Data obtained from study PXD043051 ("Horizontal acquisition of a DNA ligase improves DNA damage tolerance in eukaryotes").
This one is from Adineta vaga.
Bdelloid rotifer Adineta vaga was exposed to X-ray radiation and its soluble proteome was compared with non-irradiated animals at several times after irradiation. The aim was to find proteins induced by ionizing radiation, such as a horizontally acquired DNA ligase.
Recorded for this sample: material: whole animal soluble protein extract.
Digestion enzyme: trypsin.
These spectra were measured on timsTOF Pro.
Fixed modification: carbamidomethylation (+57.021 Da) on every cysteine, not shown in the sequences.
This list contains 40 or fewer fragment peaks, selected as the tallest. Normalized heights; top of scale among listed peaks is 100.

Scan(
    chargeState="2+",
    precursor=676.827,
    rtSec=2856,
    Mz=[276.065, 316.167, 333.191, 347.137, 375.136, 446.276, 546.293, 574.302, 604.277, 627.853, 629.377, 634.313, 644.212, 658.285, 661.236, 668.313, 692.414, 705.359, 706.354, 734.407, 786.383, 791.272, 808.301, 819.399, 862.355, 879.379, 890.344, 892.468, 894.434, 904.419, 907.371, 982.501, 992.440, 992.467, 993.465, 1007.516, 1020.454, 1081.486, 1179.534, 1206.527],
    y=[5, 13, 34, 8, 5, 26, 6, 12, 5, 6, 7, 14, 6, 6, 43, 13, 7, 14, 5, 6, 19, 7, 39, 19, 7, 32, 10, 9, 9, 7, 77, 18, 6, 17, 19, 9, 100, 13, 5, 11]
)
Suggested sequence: RNDCDFVLWK, 0.99
Formula: C60H89N17O17S; Calculated mass: 1351.6343 Da; Matched intensity: 63%; Bond coverage: 5 of 9; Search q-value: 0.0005
Peak assignments:
int. DC	276.065
y2-NH3	316.167
y2	333.191
y3	446.276
b5-NH3	644.212
b5	661.236
precursor-NH3++	668.313
y5	692.414
b6-NH3	791.272
b6	808.301
a7	879.379
b7-NH3	890.344
b7	907.371
b8	1020.454
b9	1206.527